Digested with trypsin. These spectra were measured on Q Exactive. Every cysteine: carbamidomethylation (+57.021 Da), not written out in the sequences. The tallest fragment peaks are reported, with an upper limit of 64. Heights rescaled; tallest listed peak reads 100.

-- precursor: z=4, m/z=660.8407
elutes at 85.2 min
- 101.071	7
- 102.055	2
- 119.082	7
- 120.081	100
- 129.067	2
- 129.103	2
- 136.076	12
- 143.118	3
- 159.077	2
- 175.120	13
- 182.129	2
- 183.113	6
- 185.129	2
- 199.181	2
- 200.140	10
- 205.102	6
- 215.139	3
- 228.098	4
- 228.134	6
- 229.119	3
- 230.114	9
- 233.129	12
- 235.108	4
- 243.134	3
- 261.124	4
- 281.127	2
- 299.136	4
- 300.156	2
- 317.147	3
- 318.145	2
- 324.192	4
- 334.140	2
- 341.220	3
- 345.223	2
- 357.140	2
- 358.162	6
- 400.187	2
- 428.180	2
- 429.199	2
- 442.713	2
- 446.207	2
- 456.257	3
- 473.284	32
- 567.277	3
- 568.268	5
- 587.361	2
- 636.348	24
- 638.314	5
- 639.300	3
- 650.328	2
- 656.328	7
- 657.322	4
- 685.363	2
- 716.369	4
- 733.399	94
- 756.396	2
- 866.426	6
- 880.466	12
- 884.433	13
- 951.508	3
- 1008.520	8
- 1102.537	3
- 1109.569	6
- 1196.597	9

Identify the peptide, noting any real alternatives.
1. QVLEDALDFALTQSTGAFPYGAGIR (confidence 99%)

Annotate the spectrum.
175.120 → y1
345.223 → y3
473.284 → y5
636.348 → y6
733.399 → y7
880.466 → y8
951.508 → y9
1008.520 → y10
1109.569 → y11
1196.597 → y12
228.134 → b2
341.220 → b3
656.328 → b6
884.433 → b8
1102.537 → b10
456.257 → y5-NH3
716.369 → y7-NH3
324.192 → b3-NH3
567.277 → b5-H2O
568.268 → b5-NH3
638.314 → b6-H2O
639.300 → b6-NH3
866.426 → b8-H2O
101.071 → a1
200.140 → a2
129.067 → internal GA
159.077 → internal TG
185.129 → internal AL
215.139 → internal LT
229.119 → internal LD
230.114 → internal TQ
233.129 → internal PY-CO
243.134 → internal LE
261.124 → internal PY
299.136 → internal TQS-H2O
300.156 → internal DAL
317.147 → internal TQS
318.145 → internal PYG
334.140 → internal DFA
358.162 → internal LED
429.199 → internal LEDA
446.207 → internal PYGAG
102.055 → immonium E
120.081 → immonium F
136.076 → immonium Y

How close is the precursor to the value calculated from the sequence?
The mass error is +4.0 ppm, as the calculated m/z is 660.8381.

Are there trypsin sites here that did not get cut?
There are none.